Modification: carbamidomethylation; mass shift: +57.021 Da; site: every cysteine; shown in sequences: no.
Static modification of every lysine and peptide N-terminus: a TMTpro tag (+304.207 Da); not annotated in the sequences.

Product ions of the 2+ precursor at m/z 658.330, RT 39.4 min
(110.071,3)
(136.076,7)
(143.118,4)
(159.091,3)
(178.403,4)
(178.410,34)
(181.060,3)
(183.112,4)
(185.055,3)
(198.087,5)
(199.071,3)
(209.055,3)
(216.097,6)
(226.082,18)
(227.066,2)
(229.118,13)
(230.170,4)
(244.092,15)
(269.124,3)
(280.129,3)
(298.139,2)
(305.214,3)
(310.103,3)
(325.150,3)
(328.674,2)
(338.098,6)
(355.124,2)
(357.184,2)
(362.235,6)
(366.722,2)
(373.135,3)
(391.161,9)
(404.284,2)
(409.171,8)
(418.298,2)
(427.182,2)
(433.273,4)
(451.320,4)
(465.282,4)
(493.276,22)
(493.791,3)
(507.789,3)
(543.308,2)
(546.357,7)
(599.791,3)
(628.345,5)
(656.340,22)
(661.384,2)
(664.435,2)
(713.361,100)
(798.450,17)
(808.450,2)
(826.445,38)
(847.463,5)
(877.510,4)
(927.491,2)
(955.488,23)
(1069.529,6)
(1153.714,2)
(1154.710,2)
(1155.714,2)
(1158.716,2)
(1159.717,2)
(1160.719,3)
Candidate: GMYGIENEV (prob. 99%)
Mods: only the fixed ones; Chemical formula: C51[13C]7H91N11[15N]2O19S; Calculated monoisotopic mass: 1314.6450 Da; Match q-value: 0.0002; Source protein: L-lactate dehydrogenase B chain (LDHB, P07195); Organism: Homo sapiens; Measured neutral mass: 1314.645 Da; Specificity: one end was not made by the enzyme; Residues whose order the peaks leave open: E8-V9
Annotation:
(110.071,3) n/a
(136.076,7) immonium Y
(143.118,4) n/a
(159.091,3) n/a
(178.403,4) n/a
(178.410,34) n/a
(181.060,3) n/a
(183.112,4) n/a
(185.055,3) n/a
(198.087,5) n/a
(199.071,3) n/a
(209.055,3) n/a
(216.097,6) int EN-CO
(226.082,18) int EN-H2O
(227.066,2) n/a
(229.118,13) y_2-H2O
(230.170,4) n/a
(244.092,15) int EN
(269.124,3) n/a
(280.129,3) n/a
(298.139,2) n/a
(305.214,3) cleaved tag
(310.103,3) n/a
(325.150,3) n/a
(328.674,2) n/a
(338.098,6) n/a
(355.124,2) int ENE-H2O
(357.184,2) n/a
(362.235,6) b_1
(366.722,2) n/a
(373.135,3) int ENE
(391.161,9) n/a
(404.284,2) n/a
(409.171,8) n/a
(418.298,2) n/a
(427.182,2) n/a
(433.273,4) n/a
(451.320,4) n/a
(465.282,4) a_2
(493.276,22) b_2
(493.791,3) n/a
(507.789,3) n/a
(543.308,2) n/a
(546.357,7) n/a
(599.791,3) n/a
(628.345,5) a_3
(656.340,22) b_3
(661.384,2) n/a
(664.435,2) n/a
(713.361,100) b_4
(798.450,17) a_5
(808.450,2) n/a
(826.445,38) b_5
(847.463,5) n/a
(877.510,4) n/a
(927.491,2) a_6
(955.488,23) b_6
(1069.529,6) b_7
(1153.714,2) n/a
(1154.710,2) n/a
(1155.714,2) n/a
(1158.716,2) n/a
(1159.717,2) n/a
(1160.719,3) n/a

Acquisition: Sample: Homo sapiens. Conditions of this sample: strain: HCT116; material: cell lysate; extract: soluble fraction after 48-58 °C heat gradient; multiplexed treatments: water control, O-acetyl-ADP-ribose, ADP-ribose, nicotinamide, NAD, AMP (1 mM each). The sample was digested using trypsin. Instrument used: Orbitrap Fusion Lumos. Fragmentation used: HCD.